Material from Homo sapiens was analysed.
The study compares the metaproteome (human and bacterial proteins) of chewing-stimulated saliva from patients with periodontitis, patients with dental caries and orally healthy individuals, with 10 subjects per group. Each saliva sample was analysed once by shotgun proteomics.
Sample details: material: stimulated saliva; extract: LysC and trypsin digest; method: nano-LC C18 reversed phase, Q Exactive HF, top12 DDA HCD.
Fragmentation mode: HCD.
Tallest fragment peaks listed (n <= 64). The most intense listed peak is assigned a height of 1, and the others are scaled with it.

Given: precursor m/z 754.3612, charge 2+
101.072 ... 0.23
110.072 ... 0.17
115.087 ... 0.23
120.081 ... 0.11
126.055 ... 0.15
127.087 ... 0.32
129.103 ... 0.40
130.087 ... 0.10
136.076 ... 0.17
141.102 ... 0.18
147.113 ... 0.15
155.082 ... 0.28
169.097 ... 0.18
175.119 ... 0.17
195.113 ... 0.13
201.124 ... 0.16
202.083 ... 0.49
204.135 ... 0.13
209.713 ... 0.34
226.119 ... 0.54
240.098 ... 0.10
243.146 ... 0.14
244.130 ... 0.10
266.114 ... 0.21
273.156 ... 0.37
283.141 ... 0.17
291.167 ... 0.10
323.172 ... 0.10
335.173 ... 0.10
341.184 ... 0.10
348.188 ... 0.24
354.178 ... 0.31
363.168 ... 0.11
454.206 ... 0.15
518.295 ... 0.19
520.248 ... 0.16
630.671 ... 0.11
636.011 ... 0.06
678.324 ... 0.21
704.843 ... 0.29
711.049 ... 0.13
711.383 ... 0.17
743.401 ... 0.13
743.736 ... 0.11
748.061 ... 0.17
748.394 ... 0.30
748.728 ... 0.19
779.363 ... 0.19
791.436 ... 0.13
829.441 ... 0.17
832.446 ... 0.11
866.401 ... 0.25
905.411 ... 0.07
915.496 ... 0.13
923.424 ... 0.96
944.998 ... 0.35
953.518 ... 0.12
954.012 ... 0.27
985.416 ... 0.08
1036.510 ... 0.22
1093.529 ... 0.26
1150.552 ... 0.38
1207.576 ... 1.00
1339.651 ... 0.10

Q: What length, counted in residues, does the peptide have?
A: 18 residues.

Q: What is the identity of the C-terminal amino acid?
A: K = lysine.

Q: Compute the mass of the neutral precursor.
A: The calculation (m/z − 1.00728) × 2 returns 1506.708 Da.

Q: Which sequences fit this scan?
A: SGGVGGGLGSTC(+57.02)GLGSGK (prob. 0.99)

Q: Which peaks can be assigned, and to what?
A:
y14: 1207.576
y10: 923.424
b3: 202.083
y1-H2O: 129.103
y13: 1150.552
y3-H2O: 273.156
y12: 1093.529
y9: 866.401
y4: 348.188
y11: 1036.510
y7: 678.324
y6: 518.295
b4-H2O: 283.141
y1: 147.113
b7-H2O: 454.206
y2: 204.135
y1-NH3: 130.087
y3: 291.167
y10-H2O: 905.411

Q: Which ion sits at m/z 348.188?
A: What appears at m/z 348.188 is y4, namely the last 4 residues (GSGK), charge 1+.

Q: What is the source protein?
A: Keratin, type II cytoskeletal 78 (KRT78, Q8N1N4), residues 444 to 461.

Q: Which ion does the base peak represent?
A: The ion at m/z 1207.576 is y14, corresponding to the last 14 residues (GGGLGSTCGLGSGK), charge 1+.